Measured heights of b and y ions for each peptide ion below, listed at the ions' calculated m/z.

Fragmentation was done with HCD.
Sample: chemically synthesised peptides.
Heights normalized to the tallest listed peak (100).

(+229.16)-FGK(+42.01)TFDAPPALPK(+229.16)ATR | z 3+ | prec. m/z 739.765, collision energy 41
175.119 (26) y1
276.167 (4) y2
347.204 (3) y3
353.210 (16) b4++
377.239 (26) b1
401.261 (12) y5++
434.260 (16) b2
457.803 (6) y6++
484.258 (5) b6++
541.848 (34) y8++
590.374 (42) y9++
604.366 (75) b3
625.893 (12) y10++
705.413 (51) b4
801.514 (48) y5
852.482 (11) b5
914.598 (10) y6
967.509 (100) b6
985.636 (14) y7
1038.546 (27) b7
1082.688 (74) y8
1179.741 (41) y9
1250.778 (17) y10
1365.805 (7) y11

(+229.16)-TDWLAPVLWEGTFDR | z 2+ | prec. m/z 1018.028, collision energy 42
175.119 (41) y1
290.146 (3) y2
331.218 (11) b1
437.214 (3) y3
446.245 (100) b2
538.262 (2) y4
595.283 (20) y5
632.324 (32) b3
724.326 (2) y6
745.408 (22) b4
816.445 (19) b5
910.405 (3) y7
913.498 (2) b6
1012.567 (4) b7
1023.489 (2) y8
1125.651 (2) b8
1219.611 (7) y10
1290.648 (4) y11
1403.732 (2) y12
1589.811 (3) y13

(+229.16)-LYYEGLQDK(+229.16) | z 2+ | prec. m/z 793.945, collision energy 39
343.254 (88) b1
376.276 (100) y1
491.303 (23) y2
506.318 (59) b2
619.361 (21) y3
669.381 (25) b3
732.445 (8) y4
789.467 (32) y5
798.424 (28) b4
855.445 (25) b5
918.509 (14) y6
968.529 (11) b6
1081.573 (14) y7
1096.588 (5) b7
1211.615 (14) b8
1244.636 (16) y8

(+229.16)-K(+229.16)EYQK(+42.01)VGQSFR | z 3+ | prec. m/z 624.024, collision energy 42
175.119 (100) y1
294.218 (14) b1++
322.187 (12) y2
358.739 (71) b2++
409.219 (10) y3
440.271 (28) b3++
504.300 (64) b4++
537.278 (8) y4
587.428 (14) b1
589.353 (99) b5++
594.299 (70) y5
638.887 (28) b6++
667.398 (15) b7++
693.368 (48) y6
716.471 (19) b2
731.427 (9) b8++
848.477 (10) b10++
863.473 (34) y7
879.534 (9) b3
991.532 (13) y8
1007.593 (15) b4
1154.595 (17) y9
1177.698 (9) b5
1283.638 (13) y10